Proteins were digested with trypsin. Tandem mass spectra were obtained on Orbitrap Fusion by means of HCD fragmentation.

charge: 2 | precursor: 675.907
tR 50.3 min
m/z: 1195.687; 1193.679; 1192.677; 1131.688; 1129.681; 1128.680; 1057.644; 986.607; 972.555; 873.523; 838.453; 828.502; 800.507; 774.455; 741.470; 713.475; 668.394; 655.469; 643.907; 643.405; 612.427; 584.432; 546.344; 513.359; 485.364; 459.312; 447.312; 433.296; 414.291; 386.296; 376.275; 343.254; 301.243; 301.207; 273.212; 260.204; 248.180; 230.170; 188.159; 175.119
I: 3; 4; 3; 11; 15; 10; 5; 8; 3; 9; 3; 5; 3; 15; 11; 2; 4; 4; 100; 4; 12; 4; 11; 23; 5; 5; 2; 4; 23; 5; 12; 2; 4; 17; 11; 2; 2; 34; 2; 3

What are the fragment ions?
y1 +K(tmt): 376.275
y5: 838.453
b1 +(tmt)-A: 301.207
b2 +L: 414.291
b3 +V: 513.359
b4 +V: 612.427
b5 +E: 741.470
b6 +S: 828.502
y2-CH4SO: 459.312
y3-CH4SO: 546.344
y5-CH4SO: 774.455
y6-CH4SO: 873.523
y7-CH4SO: 986.607
a1: 273.212
a2: 386.296
a3: 485.364
a4: 584.432
a5: 713.475
a6: 800.507
p-CH4SO++: 643.907
tag ion: 230.170

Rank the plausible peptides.
* (tmt)-ALVVESM(ox)K(tmt) [99%]

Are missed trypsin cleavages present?
Count: 0.